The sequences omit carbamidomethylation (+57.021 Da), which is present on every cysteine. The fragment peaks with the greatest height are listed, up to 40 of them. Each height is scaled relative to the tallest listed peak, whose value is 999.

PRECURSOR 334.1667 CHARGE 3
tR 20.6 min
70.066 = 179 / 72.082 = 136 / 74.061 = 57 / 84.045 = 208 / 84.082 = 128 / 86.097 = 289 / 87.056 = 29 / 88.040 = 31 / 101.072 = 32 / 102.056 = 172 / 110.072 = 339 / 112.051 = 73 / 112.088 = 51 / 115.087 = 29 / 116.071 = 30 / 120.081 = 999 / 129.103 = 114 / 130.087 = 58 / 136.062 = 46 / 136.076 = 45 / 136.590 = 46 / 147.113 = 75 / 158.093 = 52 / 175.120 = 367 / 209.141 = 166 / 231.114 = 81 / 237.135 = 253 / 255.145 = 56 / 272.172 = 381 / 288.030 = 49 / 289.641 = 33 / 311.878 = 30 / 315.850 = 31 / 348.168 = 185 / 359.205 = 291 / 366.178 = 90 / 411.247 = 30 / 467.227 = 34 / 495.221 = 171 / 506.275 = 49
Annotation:
y1 +R	175.12
y2 +P	272.17
y2^2	136.59
y3 +S	359.21
y4 +F	506.28
b2 +HV	237.14
b3 +E	366.18
b4 +E	495.22
y1-NH3	158.09
y2-NH3	255.15
b3-H2O	348.17
a2	209.14
a4	467.23
imm. P	70.07
imm. V	72.08
imm. E-H2O	84.05
imm. E	102.06
imm. H	110.07
imm. R-NH3	112.09
imm. F	120.08
Candidate: HVEEFSPR
Match confidence: 0.99
Molecular formula: C44H65N13O14
Calculated monoisotopic mass: 999.4774 Da
Precursor mass error: +0.9 ppm
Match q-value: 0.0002
Observed mass: 999.478 Da
Residues the ladder does not order: H1-V2

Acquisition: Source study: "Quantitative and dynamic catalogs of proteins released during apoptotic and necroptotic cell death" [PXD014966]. Sampled organism(s): Homo sapiens. Conditions of this sample: time: 1 h; method: label-free. The protease used was trypsin. Fragmented by HCD.